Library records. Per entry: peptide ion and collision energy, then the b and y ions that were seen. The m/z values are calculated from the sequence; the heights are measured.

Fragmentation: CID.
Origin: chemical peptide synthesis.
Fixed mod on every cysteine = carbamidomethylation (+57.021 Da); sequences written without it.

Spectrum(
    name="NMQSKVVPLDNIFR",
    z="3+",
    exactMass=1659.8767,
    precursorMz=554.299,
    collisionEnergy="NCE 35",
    peaks=[
    (218.139, 30, "y3^2"),
    (246.091, 40, "b2"),
    (322.187, 40, "y2"),
    (344.676, 30, "b6^2"),
    (374.149, 20, "b3"),
    (394.210, 230, "b7^2"),
    (435.271, 20, "y3"),
    (437.743, 999, "y7^2"),
    (442.737, 50, "b8^2"),
    (487.277, 50, "y8^2"),
    (499.279, 50, "b9^2"),
    (536.811, 40, "y9^2"),
    (549.314, 30, "y4"),
    (589.276, 30, "b5"),
    (600.859, 10, "y10^2"),
    (613.814, 20, "b11^2"),
    (644.375, 110, "y11^2"),
    (664.341, 80, "y5"),
    (670.356, 60, "b12^2"),
    (688.345, 200, "b6"),
    (708.404, 400, "y12^2"),
    (743.890, 10, "b13^2"),
    (777.425, 40, "y6"),
    (787.413, 390, "b7"),
    (874.478, 440, "y7")
]
)

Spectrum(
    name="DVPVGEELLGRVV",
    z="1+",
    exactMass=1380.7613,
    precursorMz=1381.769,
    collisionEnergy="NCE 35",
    peaks=[
    (656.445, 50, "y6"),
    (785.488, 70, "y7"),
    (952.499, 10, "b9"),
    (971.552, 20, "y9"),
    (1070.620, 20, "y10"),
    (1165.621, 100, "b11"),
    (1167.673, 120, "y11"),
    (1264.690, 40, "b12"),
    (1266.742, 999, "y12")
]
)

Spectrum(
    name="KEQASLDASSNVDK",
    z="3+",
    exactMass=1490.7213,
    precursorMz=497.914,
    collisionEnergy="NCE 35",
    peaks=[
    (229.124, 79, "b4^2"),
    (258.145, 26, "b2"),
    (262.140, 131, "y2"),
    (272.640, 79, "b5^2"),
    (281.645, 53, "y5^2"),
    (325.161, 131, "y6^2"),
    (329.182, 79, "b6^2"),
    (361.208, 342, "y3"),
    (386.203, 473, "b3"),
    (418.193, 342, "y8^2"),
    (422.214, 999, "b8^2"),
    (457.241, 789, "b4"),
    (465.730, 657, "b9^2"),
    (475.251, 368, "y4"),
    (509.246, 79, "b10^2"),
    (544.273, 421, "b5"),
    (553.770, 26, "y11^2"),
    (562.283, 841, "y5"),
    (566.267, 53, "b11^2"),
    (615.802, 184, "b12^2"),
    (617.799, 26, "y12^2"),
    (649.315, 999, "y6"),
    (657.357, 421, "b6"),
    (673.315, 447, "b13^2"),
    (720.352, 315, "y7"),
    (772.384, 368, "b7"),
    (835.379, 237, "y8"),
    (843.421, 131, "b8"),
    (930.453, 26, "b9")
]
)

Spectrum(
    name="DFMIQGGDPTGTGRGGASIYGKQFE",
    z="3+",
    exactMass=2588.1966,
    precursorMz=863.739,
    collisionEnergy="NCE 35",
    peaks=[
    (263.103, 40, "b2"),
    (295.129, 10, "y2"),
    (394.143, 180, "b3"),
    (507.227, 150, "b4"),
    (551.282, 10, "y4"),
    (578.785, 10, "y11^2"),
    (608.304, 50, "y5"),
    (635.286, 60, "b5"),
    (685.347, 70, "y13^2"),
    (692.307, 60, "b6"),
    (717.328, 50, "b14^2"),
    (735.870, 40, "y14^2"),
    (745.838, 20, "b15^2"),
    (749.329, 50, "b7"),
    (764.381, 50, "y15^2"),
    (771.367, 120, "y6"),
    (774.349, 10, "b16^2"),
    (809.868, 50, "b17^2"),
    (814.905, 140, "y16^2"),
    (853.384, 20, "b18^2"),
    (884.451, 30, "y7"),
    (909.926, 60, "b19^2"),
    (920.945, 80, "y18^2"),
    (949.456, 230, "y19^2"),
    (961.408, 20, "b9"),
    (971.483, 40, "y8"),
    (977.966, 999, "y20^2"),
    (991.457, 50, "b20^2"),
    (1019.968, 30, "b21^2"),
    (1042.520, 899, "y9"),
    (1062.456, 20, "b10"),
    (1084.016, 10, "b22^2"),
    (1098.538, 370, "y22^2"),
    (1099.542, 180, "y10"),
    (1119.478, 30, "b11"),
    (1148.045, 40, "b23^2"),
    (1156.563, 30, "y11"),
    (1164.058, 130, "y23^2"),
    (1220.525, 10, "b12"),
    (1221.579, 30, "b24^2")
]
)

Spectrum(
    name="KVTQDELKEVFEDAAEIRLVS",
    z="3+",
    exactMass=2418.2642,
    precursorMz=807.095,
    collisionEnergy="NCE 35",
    peaks=[
    (329.218, 20, "b3"),
    (358.719, 30, "y6^2"),
    (457.277, 20, "b4"),
    (474.303, 80, "y4"),
    (487.269, 20, "y9^2"),
    (536.288, 30, "b9^2"),
    (551.791, 20, "y10^2"),
    (572.304, 80, "b5"),
    (585.822, 50, "b10^2"),
    (587.388, 160, "y5"),
    (625.325, 20, "y11^2"),
    (659.356, 80, "b11^2"),
    (674.859, 60, "y12^2"),
    (701.346, 390, "b6"),
    (716.430, 210, "y6"),
    (723.877, 80, "b12^2"),
    (739.380, 999, "y13^2"),
    (781.391, 180, "b13^2"),
    (787.467, 240, "y7"),
    (814.430, 60, "b7"),
    (816.909, 80, "b14^2"),
    (852.428, 150, "b15^2"),
    (858.504, 140, "y8"),
    (859.970, 70, "y15^2"),
    (916.949, 210, "b16^2"),
    (924.491, 40, "y16^2"),
    (942.525, 50, "b8"),
    (973.531, 310, "y9"),
    (982.005, 40, "y17^2"),
    (1046.034, 40, "y18^2"),
    (1051.542, 130, "b18^2"),
    (1071.568, 40, "b9"),
    (1096.558, 130, "y19^2"),
    (1102.574, 90, "y10"),
    (1108.084, 320, "b19^2"),
    (1146.092, 100, "y20^2"),
    (1157.618, 70, "b20^2"),
    (1170.636, 30, "b10"),
    (1249.642, 80, "y11"),
    (1348.711, 30, "y12")
]
)

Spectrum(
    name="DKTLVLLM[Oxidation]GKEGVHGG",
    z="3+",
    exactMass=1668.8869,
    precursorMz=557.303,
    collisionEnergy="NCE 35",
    peaks=[
    (213.608, 10, "y5^2"),
    (244.129, 90, "b2"),
    (270.120, 50, "y3"),
    (345.177, 40, "b3"),
    (369.188, 30, "y4"),
    (370.688, 30, "y8^2"),
    (392.252, 10, "b7^2"),
    (426.210, 40, "y5"),
    (444.206, 80, "y9^2"),
    (458.261, 50, "b4"),
    (465.770, 10, "b8^2"),
    (494.281, 20, "b9^2"),
    (500.748, 100, "y10^2"),
    (606.824, 170, "y12^2"),
    (622.850, 20, "b11^2"),
    (651.360, 20, "b12^2"),
    (663.366, 440, "y13^2"),
    (670.413, 60, "b6"),
    (683.347, 30, "y7"),
    (700.895, 40, "b13^2"),
    (713.890, 999, "y14^2"),
    (740.369, 110, "y8"),
    (769.424, 40, "b14^2"),
    (783.497, 30, "b7"),
    (797.935, 10, "b15^2"),
    (887.404, 70, "y9"),
    (930.533, 10, "b8"),
    (1000.488, 20, "y10"),
    (1113.572, 10, "y11")
]
)

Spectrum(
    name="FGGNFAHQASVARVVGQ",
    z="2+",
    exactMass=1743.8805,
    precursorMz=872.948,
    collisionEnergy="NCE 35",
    peaks=[
    (376.162, 30, "b4"),
    (402.235, 40, "y4"),
    (430.196, 50, "b8^2"),
    (523.230, 30, "b5"),
    (558.336, 100, "y5"),
    (576.318, 70, "y11^2"),
    (594.267, 40, "b6"),
    (611.836, 50, "y12^2"),
    (629.373, 200, "y6"),
    (672.334, 250, "b13^2"),
    (685.370, 30, "y13^2"),
    (721.868, 589, "b14^2"),
    (728.441, 120, "y7"),
    (731.326, 250, "b7"),
    (742.392, 70, "y14^2"),
    (771.402, 999, "b15^2"),
    (799.913, 500, "b16^2"),
    (815.473, 330, "y8"),
    (859.385, 170, "b8"),
    (886.510, 440, "y9"),
    (930.422, 190, "b9"),
    (1014.569, 460, "y10"),
    (1017.454, 80, "b10"),
    (1116.522, 110, "b11"),
    (1151.628, 529, "y11"),
    (1187.559, 90, "b12"),
    (1222.665, 210, "y12"),
    (1343.660, 40, "b13"),
    (1369.734, 40, "y13"),
    (1442.729, 20, "b14"),
    (1597.819, 10, "y16"),
    (1598.819, 20, "b16")
]
)

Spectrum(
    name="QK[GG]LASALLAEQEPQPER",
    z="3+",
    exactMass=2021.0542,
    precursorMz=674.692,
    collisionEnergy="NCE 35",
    peaks=[
    (304.162, 10, "y2"),
    (313.666, 120, "y5^2"),
    (357.201, 10, "b6^2"),
    (371.204, 20, "b2"),
    (401.214, 549, "y3"),
    (413.743, 40, "b7^2"),
    (442.217, 60, "y7^2"),
    (470.285, 60, "b8^2"),
    (484.288, 30, "b3"),
    (505.803, 120, "b9^2"),
    (506.738, 50, "y8^2"),
    (529.273, 40, "y4"),
    (542.257, 80, "y9^2"),
    (555.325, 110, "b4"),
    (570.325, 190, "b10^2"),
    (598.799, 60, "y10^2"),
    (626.326, 999, "y5"),
    (634.354, 250, "b11^2"),
    (642.357, 130, "b5"),
    (655.341, 30, "y11^2"),
    (690.859, 240, "y12^2"),
    (698.875, 440, "b12^2"),
    (713.394, 40, "b6"),
    (734.376, 20, "y13^2"),
    (747.402, 60, "b13^2"),
    (755.368, 260, "y6"),
    (811.431, 360, "b14^2"),
    (826.478, 70, "b7"),
    (859.957, 10, "b15^2"),
    (883.427, 140, "y7"),
    (924.479, 200, "b16^2"),
    (939.562, 90, "b8"),
    (947.505, 40, "y16^2"),
    (1010.599, 60, "b9"),
    (1012.469, 70, "y8"),
    (1083.506, 20, "y9"),
    (1139.642, 40, "b10"),
    (1380.712, 10, "y12"),
    (1396.743, 30, "b12")
]
)

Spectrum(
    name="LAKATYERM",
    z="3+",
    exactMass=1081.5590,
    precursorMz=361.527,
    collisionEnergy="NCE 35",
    peaks=[
    (157.115, 30, "b3^2"),
    (185.128, 30, "b2"),
    (243.158, 20, "b5^2"),
    (299.636, 40, "y4^2"),
    (306.159, 30, "y2"),
    (313.223, 20, "b3"),
    (324.689, 20, "b6^2"),
    (350.160, 20, "y5^2"),
    (435.202, 120, "y3"),
    (449.726, 350, "y7^2"),
    (467.261, 50, "b8^2"),
    (485.308, 999, "b5"),
    (598.265, 30, "y4"),
    (770.350, 30, "y6")
]
)

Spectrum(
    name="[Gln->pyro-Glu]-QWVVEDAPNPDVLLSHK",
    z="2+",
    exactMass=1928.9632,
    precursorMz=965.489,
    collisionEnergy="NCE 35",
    peaks=[
    (298.119, 20, "b2"),
    (371.204, 50, "y3"),
    (397.187, 250, "b3"),
    (484.288, 30, "y4"),
    (496.255, 250, "b4"),
    (511.785, 20, "y9^2"),
    (595.830, 90, "y11^2"),
    (597.372, 90, "y5"),
    (625.298, 90, "b5"),
    (653.344, 20, "y12^2"),
    (696.440, 110, "y6"),
    (717.865, 60, "y13^2"),
    (740.325, 140, "b6"),
    (767.399, 150, "y14^2"),
    (811.467, 90, "y7"),
    (816.933, 20, "y15^2"),
    (892.436, 10, "b16^2"),
    (908.415, 270, "b8"),
    (909.973, 100, "y16^2"),
    (1022.563, 50, "y9"),
    (1119.510, 999, "b10"),
    (1190.653, 350, "y11"),
    (1305.680, 230, "y12"),
    (1434.722, 130, "y13"),
    (1533.791, 10, "y14"),
    (1783.865, 40, "b16")
]
)

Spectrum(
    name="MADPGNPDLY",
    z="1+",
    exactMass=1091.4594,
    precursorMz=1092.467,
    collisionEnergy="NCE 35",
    peaks=[
    (507.245, 160, "y4"),
    (586.229, 410, "b6"),
    (621.288, 30, "y5"),
    (683.282, 30, "b7"),
    (775.362, 999, "y7"),
    (798.309, 100, "b8"),
    (890.389, 350, "y8"),
    (911.393, 989, "b9")
]
)

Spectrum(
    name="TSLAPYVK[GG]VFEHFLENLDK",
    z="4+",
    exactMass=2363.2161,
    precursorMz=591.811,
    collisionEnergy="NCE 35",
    peaks=[
    (189.087, 70, "b2"),
    (245.137, 10, "y4^2"),
    (262.140, 20, "y2"),
    (302.171, 40, "b3"),
    (373.208, 60, "b4"),
    (375.224, 10, "y3"),
    (439.735, 20, "y7^2"),
    (464.238, 10, "y11^3"),
    (470.261, 40, "b5"),
    (487.769, 20, "b8^2"),
    (489.267, 50, "y4"),
    (508.264, 70, "y8^2"),
    (537.303, 30, "b9^2"),
    (544.951, 659, "y12^3"),
    (572.785, 210, "y9^2"),
    (577.974, 280, "y13^3"),
    (582.979, 160, "b14^3"),
    (618.309, 130, "y5"),
    (632.328, 130, "y14^3"),
    (633.324, 130, "b6"),
    (646.320, 360, "y10^2"),
    (664.679, 569, "y15^3"),
    (675.359, 30, "b11^2"),
    (688.358, 909, "y16^3"),
    (695.854, 390, "y11^2"),
    (701.702, 20, "b17^3"),
    (726.053, 999, "y17^3"),
    (731.393, 70, "y6"),
    (732.393, 60, "b7"),
    (743.888, 60, "b12^2"),
    (755.063, 100, "y18^3"),
    (817.422, 719, "b13^2"),
    (866.457, 50, "y13^2"),
    (878.462, 30, "y7"),
    (974.531, 10, "b8"),
    (996.515, 250, "y15^2"),
    (1015.521, 40, "y8")
]
)

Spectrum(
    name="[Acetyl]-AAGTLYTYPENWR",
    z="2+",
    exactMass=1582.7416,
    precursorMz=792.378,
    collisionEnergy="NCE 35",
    peaks=[
    (242.114, 20, "b3"),
    (343.161, 50, "b4"),
    (361.198, 40, "y2"),
    (456.245, 150, "b5"),
    (475.241, 30, "y3"),
    (604.284, 20, "y4"),
    (619.309, 220, "b6"),
    (621.301, 10, "y9^2"),
    (671.825, 40, "y10^2"),
    (700.336, 60, "y11^2"),
    (701.337, 999, "y5"),
    (720.356, 240, "b7"),
    (735.854, 140, "y12^2"),
    (864.400, 470, "y6"),
    (883.420, 90, "b8"),
    (965.448, 350, "y7"),
    (980.472, 20, "b9"),
    (1109.515, 20, "b10"),
    (1128.511, 250, "y8"),
    (1223.558, 30, "b11"),
    (1241.595, 40, "y9"),
    (1409.637, 20, "b12")
]
)